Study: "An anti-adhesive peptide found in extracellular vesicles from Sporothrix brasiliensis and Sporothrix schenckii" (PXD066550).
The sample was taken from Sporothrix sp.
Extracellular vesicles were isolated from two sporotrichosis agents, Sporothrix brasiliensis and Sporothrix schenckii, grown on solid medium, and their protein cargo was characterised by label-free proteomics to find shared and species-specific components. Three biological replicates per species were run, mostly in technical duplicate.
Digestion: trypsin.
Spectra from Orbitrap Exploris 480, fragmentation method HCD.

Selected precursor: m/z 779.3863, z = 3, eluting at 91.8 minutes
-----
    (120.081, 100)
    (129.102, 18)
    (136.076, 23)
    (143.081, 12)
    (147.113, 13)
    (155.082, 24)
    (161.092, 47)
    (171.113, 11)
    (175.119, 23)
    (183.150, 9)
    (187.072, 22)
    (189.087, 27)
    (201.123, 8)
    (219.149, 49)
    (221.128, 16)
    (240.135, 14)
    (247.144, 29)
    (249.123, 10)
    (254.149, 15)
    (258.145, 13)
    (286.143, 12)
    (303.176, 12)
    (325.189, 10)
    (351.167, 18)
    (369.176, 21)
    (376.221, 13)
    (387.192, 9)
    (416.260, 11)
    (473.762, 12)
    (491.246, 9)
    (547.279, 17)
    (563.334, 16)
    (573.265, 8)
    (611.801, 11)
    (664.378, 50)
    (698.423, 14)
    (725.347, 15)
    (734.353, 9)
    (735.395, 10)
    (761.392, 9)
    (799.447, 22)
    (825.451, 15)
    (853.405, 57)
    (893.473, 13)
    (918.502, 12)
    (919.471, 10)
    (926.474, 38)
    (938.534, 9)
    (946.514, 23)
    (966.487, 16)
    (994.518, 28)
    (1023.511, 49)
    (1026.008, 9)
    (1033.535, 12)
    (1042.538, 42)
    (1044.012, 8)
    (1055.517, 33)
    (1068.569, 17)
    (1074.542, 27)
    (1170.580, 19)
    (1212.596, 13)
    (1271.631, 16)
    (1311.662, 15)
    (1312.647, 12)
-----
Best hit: TSPTLRPYAFM[Oxidation]EFDTFIQR
How sure: very strong, 99%
Not ruled out: none close
Chemical formula: C107H158N26O31S; Precursor mass error: +2.7 ppm; Bond coverage: 10 of 18; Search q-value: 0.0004; Precursor neutral mass: 2335.137 Da; Order not shown by the fragments: T1-S2, L5-M11, F13-D14
Fragment assignments: {"Imm-F": 120.081, "Imm-Y": 136.076, "a2": 161.092, "y1": 175.119, "b2": 189.087, "a3": 258.145, "b3": 286.143, "y2": 303.176, "b4-H2O": 369.176, "b4": 387.192, "y3": 416.260, "y4": 563.334, "y5": 664.378, "y6-H2O": 761.392, "y7": 926.474, "y15-H2O++": 966.487, "y16++": 1026.008, "y17-CH4SO++": 1042.538, "y8": 1055.517, "y17++": 1074.542}
Probably co-isolated: EGVTFGIGASFDTQK, charge 2, m/z 778.88; its peaks: y1 147.113, b2 187.072, y3 376.221, y4 491.246, y6 725.347, y8 853.405, y10 1023.511, y11 1170.580, y12 1271.631